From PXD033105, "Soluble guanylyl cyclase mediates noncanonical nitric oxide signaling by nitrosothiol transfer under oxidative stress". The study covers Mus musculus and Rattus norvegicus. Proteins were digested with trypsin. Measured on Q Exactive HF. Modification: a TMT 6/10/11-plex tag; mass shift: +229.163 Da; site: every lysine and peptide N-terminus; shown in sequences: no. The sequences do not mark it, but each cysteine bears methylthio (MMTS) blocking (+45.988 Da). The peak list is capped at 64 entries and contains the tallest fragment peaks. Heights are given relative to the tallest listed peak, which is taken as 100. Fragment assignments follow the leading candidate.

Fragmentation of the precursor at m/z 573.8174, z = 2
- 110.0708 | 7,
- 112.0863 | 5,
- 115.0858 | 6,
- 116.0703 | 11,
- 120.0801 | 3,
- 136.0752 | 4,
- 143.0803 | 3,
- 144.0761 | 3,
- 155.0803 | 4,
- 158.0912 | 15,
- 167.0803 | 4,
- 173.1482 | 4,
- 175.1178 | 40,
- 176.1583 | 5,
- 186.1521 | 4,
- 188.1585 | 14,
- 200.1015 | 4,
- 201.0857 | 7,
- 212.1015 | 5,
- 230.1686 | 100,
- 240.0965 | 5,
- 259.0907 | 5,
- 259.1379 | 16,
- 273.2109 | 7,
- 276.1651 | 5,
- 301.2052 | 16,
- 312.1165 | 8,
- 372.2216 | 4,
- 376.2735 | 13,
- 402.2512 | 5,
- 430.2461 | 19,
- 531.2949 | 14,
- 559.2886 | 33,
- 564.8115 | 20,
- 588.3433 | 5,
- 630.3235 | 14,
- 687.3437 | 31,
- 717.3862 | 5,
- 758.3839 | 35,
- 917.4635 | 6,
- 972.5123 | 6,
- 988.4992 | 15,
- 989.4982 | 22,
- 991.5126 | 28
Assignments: 112.09: Imm-R-NH3; 158.09: y1-NH3; 175.12: y1; 200.10: internal-AGA; 201.09: internal-EA; 230.17: cleaved tag; 259.09: internal-EE; 259.14: y2-NH3; 273.21: a1; 276.17: y2; 301.21: b1; 372.22: y3-NH3; 402.25: a2; 430.25: b2; 531.29: a3; 559.29: b3; 564.81: precursor-H2O++; 588.34: y6; 630.32: b4; 687.34: b5; 717.39: y7; 758.38: b6; 972.51: b8
Likeliest peptide: AEEAGALTR (firm, 99%)
Elemental formula: C45[13C]4H84N13[15N]O17
Mass error: -3.6 ppm
Cleavages seen: 8 of 8
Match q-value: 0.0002
From protein: Ribosome biogenesis protein BOP1 (Bop1, Q562C2)
Protein's organism: Rattus norvegicus
Precursor neutral mass: 1145.620 Da
Order taken from the database: none